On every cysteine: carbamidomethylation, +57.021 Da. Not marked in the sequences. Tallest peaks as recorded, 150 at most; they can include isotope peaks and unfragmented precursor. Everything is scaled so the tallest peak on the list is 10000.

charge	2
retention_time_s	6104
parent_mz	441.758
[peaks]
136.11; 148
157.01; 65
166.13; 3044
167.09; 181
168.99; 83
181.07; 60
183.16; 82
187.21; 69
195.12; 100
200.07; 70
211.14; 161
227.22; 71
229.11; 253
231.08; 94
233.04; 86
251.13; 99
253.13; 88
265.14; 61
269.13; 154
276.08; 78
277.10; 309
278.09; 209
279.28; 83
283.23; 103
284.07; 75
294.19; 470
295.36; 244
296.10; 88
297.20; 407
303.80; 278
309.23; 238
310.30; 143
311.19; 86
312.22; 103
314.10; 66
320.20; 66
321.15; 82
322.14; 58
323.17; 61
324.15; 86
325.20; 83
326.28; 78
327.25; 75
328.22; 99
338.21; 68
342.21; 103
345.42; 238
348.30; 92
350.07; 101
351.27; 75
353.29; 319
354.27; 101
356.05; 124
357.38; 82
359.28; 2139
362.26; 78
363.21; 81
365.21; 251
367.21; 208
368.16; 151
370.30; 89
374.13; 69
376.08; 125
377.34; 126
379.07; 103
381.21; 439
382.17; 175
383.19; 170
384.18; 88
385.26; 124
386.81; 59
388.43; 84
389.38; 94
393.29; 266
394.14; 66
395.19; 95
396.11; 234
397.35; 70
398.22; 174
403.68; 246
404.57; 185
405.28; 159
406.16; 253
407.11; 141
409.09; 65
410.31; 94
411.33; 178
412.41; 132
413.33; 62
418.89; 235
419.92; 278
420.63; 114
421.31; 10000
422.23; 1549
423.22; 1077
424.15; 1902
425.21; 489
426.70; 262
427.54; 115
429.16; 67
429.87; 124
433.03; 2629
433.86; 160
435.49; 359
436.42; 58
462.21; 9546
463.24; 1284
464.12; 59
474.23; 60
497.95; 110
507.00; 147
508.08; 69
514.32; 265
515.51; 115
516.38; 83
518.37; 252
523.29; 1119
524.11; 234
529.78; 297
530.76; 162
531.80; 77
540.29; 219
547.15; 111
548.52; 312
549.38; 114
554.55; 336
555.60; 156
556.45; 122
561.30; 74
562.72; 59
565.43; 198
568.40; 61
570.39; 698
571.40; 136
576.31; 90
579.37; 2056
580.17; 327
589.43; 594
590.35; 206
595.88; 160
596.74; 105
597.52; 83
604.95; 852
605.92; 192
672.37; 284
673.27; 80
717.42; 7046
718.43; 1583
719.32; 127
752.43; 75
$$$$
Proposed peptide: LPPLPAQF
Assignment confidence: very high, 99%
Alternatives: none
Mods: none | Monoisotopic mass: 881.5011 Da | Explained intensity: 59% | Neutral mass: 881.501 Da | Specificity: one end was not made by the enzyme
Marked peaks: 166.13 (y1), 294.19 (y2), 365.21 (y3), 393.29 (a4), 421.31 (b4), 422.23 (b4 isotope), 433.03 (prec-H2O 2+), 462.21 (y4), 463.24 (y4 isotope), 518.37 (b5), 589.43 (b6), 590.35 (b6 isotope), 672.37 (y6), 673.27 (y6 isotope), 717.42 (b7), 718.43 (b7 isotope)

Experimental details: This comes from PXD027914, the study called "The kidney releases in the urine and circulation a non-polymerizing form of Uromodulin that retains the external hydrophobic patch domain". The specimen is from Homo sapiens. Sample details: method: Orbitrap Fusion Lumos, chymotrypsin digest, CID. Protease for the digest: chymotrypsin. The spectra were recorded with CID fragmentation. Fragment tolerance: 0.5 m/z.